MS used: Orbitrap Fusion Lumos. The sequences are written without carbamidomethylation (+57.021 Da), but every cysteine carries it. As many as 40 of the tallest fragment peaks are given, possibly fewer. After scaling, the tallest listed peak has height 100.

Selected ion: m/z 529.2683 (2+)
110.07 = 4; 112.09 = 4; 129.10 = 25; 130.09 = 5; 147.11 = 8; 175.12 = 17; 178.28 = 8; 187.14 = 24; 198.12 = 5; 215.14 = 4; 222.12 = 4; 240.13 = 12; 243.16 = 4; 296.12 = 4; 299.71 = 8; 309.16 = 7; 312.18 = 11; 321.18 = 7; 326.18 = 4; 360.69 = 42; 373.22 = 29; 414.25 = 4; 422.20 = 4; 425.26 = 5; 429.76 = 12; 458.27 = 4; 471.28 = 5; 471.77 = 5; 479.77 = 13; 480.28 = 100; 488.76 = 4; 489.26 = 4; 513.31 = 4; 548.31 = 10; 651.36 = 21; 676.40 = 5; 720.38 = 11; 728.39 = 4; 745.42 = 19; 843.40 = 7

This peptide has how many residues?
9 residues.

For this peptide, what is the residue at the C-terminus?
Lysine, written K.

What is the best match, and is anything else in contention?
TLS[+79.9663]KVQSSK
Chance of being right: 0.99

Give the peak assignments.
{"129.10": "y1-H2O", "130.09": "y1-NH3", "147.11": "y1", "187.14": "a2", "215.14": "b2", "321.18": "y3", "373.22": "y7-H3PO4²⁺", "422.20": "y7²⁺", "429.76": "y8-H3PO4²⁺", "480.28": "prec-H3PO4²⁺", "548.31": "y5", "676.40": "y6", "745.42": "y7-H3PO4", "843.40": "y7"}

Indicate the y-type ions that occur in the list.
y1, y3, y5, y6 and y7.